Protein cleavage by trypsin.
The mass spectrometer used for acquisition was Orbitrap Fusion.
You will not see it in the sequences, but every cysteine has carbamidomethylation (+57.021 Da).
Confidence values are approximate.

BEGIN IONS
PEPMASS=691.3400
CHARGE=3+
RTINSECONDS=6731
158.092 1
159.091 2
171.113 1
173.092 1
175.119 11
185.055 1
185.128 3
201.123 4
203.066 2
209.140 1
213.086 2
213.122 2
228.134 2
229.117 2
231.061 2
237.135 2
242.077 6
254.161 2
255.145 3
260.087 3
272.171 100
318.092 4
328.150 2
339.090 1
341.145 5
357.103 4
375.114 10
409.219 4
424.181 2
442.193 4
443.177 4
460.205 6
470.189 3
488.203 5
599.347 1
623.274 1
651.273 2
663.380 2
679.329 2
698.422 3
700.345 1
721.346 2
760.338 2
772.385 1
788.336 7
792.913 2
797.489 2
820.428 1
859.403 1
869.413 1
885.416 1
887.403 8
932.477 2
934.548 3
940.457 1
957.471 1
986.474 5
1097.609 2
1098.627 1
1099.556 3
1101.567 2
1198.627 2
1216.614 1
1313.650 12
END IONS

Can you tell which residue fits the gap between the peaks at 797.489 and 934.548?
The gap amounts to 137.059; the matching residue is histidine (H) at residue mass 137.059.

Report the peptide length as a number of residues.
Residues: 18.

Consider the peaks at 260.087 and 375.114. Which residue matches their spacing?
gap=115.027; residue=aspartate (D); residue mass=115.027

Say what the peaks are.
{"y1": 175.119, "y2": 272.171, "y5": 599.347, "y6": 698.422, "y7": 797.489, "y8": 934.548, "y9": 1097.609, "y13(2+)": 792.913, "b3": 260.087, "b4": 375.114, "b5": 488.203, "y1-NH3": 158.092, "y2-H2O": 254.161, "y2-NH3": 255.145, "b3-H2O": 242.077, "b4-H2O": 357.103, "b5-H2O": 470.189, "b17-H2O(2+)": 940.457, "a5": 460.205, "int SD-H2O": 185.055, "int DL-CO": 201.123, "int SD": 203.066, "int HV-CO": 209.140, "int PD": 213.086, "int DL": 229.117, "int DD": 231.061, "int HV": 237.135, "int SDD": 318.092, "int PDQ": 341.145, "int PDQFY": 651.273, "int PDQFYH": 788.336}

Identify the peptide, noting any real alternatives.
GSDDLPDQFYHVVLVDPR
P(correct): 99%
Also possible: nothing close

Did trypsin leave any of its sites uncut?
Missed cleavages: none.

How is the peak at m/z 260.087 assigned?
That peak, m/z 260.087, is b3: the first 3 residues (GSD), charge 1+.

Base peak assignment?
m/z 272.171 is assigned as y2, that is, the last 2 residues (PR), charge 1+.